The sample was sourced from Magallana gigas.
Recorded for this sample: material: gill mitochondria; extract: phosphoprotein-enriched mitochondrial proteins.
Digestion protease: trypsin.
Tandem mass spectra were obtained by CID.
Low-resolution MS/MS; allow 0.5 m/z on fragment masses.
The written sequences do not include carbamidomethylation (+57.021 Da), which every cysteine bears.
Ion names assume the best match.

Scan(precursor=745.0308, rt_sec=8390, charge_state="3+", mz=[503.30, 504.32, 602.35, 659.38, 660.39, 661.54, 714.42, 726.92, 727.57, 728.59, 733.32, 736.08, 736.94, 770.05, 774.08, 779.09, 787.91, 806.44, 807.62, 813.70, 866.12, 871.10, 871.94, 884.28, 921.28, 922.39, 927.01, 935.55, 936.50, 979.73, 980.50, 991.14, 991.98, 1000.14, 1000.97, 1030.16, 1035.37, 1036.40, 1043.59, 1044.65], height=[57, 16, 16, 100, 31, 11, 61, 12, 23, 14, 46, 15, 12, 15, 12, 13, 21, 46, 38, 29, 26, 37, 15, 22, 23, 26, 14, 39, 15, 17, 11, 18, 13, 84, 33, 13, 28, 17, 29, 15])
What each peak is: 503.30 [y4], 602.35 [y5 +V], 659.38 [y6 +G], 806.44 [y7 +F], 813.70 [y14²⁺], 871.10 [y15²⁺ +D], 935.55 [y16²⁺ +E], 1000.14 [y17²⁺ +E], 1043.59 [y18²⁺ +S], 714.42 [b12²⁺], 787.91 [b13²⁺ +F], 866.12 [b15²⁺ +GV], 979.73 [b17²⁺ +QV], 1030.16 [b18²⁺ +T], 991.14 [y17-H2O²⁺], 504.32 [y4 isotope], 660.39 [y6 isotope]
Proposed sequence: FSEEDFKTTLNDFGVQVTR 0.99
Precursor error: +0.3 ppm
Share of listed intensity explained: 59%
Backbone bonds with an ion: 11 of 18
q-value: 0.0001
Stretches of unproven order: F6-D12, Q16-V17